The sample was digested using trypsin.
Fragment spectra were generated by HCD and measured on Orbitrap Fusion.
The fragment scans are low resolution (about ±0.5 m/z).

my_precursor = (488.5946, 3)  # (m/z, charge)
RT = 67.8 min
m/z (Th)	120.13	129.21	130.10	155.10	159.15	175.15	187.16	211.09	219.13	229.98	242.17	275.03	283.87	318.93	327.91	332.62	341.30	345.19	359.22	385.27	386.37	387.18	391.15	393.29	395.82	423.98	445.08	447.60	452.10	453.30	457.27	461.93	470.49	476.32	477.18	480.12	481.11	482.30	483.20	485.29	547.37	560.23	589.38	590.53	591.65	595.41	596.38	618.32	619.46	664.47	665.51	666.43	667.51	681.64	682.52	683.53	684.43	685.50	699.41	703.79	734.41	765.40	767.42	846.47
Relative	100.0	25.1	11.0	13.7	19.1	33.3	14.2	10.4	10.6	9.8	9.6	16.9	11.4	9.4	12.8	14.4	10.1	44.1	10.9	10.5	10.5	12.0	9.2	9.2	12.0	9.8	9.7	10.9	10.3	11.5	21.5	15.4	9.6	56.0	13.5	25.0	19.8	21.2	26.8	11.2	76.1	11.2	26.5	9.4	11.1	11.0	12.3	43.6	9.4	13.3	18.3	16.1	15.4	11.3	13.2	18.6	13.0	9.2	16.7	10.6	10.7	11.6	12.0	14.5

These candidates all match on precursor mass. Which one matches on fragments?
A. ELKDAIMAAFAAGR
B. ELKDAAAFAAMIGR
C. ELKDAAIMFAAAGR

The answer is B, ELKDAAAFAAMIGR. Matched ions (b and y): 5 for A, 11 for B and 5 for C.

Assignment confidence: 99%
Marked peaks: imm(F) 120.13 | y5 547.37 | y4 476.32 | y3 345.19 | y6 618.32 | y1 175.15 | b7 699.41 | b8 846.47 | y4 M+1 477.18 | y7 765.40 | b11^2 560.23 | b8^2 423.98 | y6 M+1 619.46